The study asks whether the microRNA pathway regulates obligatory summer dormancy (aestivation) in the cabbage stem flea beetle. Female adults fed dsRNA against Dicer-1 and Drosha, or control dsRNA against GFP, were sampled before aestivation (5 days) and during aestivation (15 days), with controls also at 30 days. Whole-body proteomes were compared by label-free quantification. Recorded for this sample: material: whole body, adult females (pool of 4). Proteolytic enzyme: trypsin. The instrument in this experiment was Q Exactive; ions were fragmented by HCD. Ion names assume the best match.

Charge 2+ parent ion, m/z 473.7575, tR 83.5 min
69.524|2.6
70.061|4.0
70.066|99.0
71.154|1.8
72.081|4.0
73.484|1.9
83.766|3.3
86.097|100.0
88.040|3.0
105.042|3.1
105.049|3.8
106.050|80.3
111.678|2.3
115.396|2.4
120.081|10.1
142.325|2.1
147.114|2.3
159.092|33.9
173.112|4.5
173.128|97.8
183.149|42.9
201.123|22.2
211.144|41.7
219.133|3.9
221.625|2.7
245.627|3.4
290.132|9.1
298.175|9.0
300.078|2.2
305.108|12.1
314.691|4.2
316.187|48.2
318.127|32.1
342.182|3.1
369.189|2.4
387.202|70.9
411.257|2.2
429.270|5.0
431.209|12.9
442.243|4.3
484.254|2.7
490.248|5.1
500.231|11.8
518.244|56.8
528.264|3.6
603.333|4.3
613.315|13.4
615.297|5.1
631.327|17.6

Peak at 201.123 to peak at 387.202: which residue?
Delta = 186.079; match: tryptophan (W) (residue mass 186.079).

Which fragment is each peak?
imm(P) 70.066; imm(L/I) 86.097; y1-H2O 88.040; y1 106.050; imm(W) 159.092; a2 173.128; internal IP-CO 183.149; b2 201.123; internal IP 211.144; y2 219.133; internal WM-CO 290.132; y3-H2O 298.175; y3 316.187; internal WM 318.127; internal MIP 342.182; b3-H2O 369.189; b3 387.202; y4-H2O 411.257; y4 429.270; internal IWM 431.209; a4 490.248; b4-H2O 500.231; b4 518.244; internal WMIP 528.264; a5 603.333; b5-H2O 613.315; b5 631.327

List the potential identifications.
SIWMIPIS, probability 99%

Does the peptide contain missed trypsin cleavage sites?
The peptide contains none.

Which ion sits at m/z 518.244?
The peak at m/z 518.244 is the ion b4, which here means the first 4 residues (SIWM), charge 1+.

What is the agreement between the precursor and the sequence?
Calculated m/z: 473.7570; error: +1.1 ppm.